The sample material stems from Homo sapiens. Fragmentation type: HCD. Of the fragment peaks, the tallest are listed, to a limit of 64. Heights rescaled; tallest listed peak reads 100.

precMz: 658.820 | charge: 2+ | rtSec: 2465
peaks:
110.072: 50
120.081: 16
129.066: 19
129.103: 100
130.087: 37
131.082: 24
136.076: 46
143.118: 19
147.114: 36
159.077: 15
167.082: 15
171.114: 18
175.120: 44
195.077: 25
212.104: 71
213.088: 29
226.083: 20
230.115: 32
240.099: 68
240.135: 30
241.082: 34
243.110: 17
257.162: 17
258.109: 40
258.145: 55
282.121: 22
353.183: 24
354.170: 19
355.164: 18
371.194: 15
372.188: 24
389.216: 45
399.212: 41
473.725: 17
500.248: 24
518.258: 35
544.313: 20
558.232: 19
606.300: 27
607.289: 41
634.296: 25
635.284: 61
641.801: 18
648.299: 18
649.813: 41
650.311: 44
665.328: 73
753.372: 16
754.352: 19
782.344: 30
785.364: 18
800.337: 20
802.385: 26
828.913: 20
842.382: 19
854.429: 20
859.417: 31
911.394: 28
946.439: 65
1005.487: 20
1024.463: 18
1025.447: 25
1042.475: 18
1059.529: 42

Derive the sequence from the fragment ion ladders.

The uncharged mass of the precursor at m/z 658.820 (2+) is 1315.625 Da.

y ladder from the C-terminus, baseline water + proton = 19.018:
y1 147.114: +128.096 = K
y3 389.216: +242.102 = possibly N + Q
y4 518.258: +129.042 = E
y5 665.328: +147.070 = F
y6 802.385: +137.057 = H
y7 859.417: +57.032 = G
y8 946.439: +87.022 = S
y9 1059.529: +113.090 = L/I
From the last y ion to the intact peptide (MH+): 257.10 = possibly A + W, or E + Q

b series, N-terminal end first, starting from the mass of a proton (1.007):
b2 258.109: +257.102 = possibly A + W, or C(+57.02) + P, or E + Q
b3 371.194: +113.085 = L/I
b? 1042.475: +671.281 = a gap, not read here
Gap from the last b ion to MH+ - H2O: 256.15 = possibly K + Q

b 1042.475 plus y 389.216 differs from the neutral mass plus two protons by 114.05 = N
b 1042.475 plus y 147.114 differs from the neutral mass plus two protons by 128.05 = Q

Combined: {257.102}LSGHFENQK. These steps give only the mass of each gap. L = Leu or Ile.

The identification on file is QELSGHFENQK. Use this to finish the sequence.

257.102: QE, 257.101 by calculation
Peptide mass: 1315.616 Da (calculated).

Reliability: almost certain
Peaks accounted for: y1-H2O 129.103, y5 665.328, b2-H2O 240.099, y8 946.439, b6-NH3 635.284, y2-NH3 258.145, immonium H 110.072, y3 389.216, parent-NH3++ 650.311, y9 1059.529, parent-H2O++ 649.813, b2 258.109, y1-NH3 130.087, y1 147.114, y4 518.258, b2-NH3 241.082, a2 230.115, y7 859.417, b7-NH3 782.344, b8-NH3 911.394, y6 802.385, b6-H2O 634.296, b9-NH3 1025.447, y4-H2O 500.248, b3-H2O 353.183, y3-NH3 372.188, internal SGH 282.121, b3-NH3 354.170, y7-NH3 842.382, y5-NH3 648.299, y6-NH3 785.364, b9 1042.475, b9-H2O 1024.463, y8++ 473.725, y2-H2O 257.162, internal NQ 243.110, immonium F 120.081, b3 371.194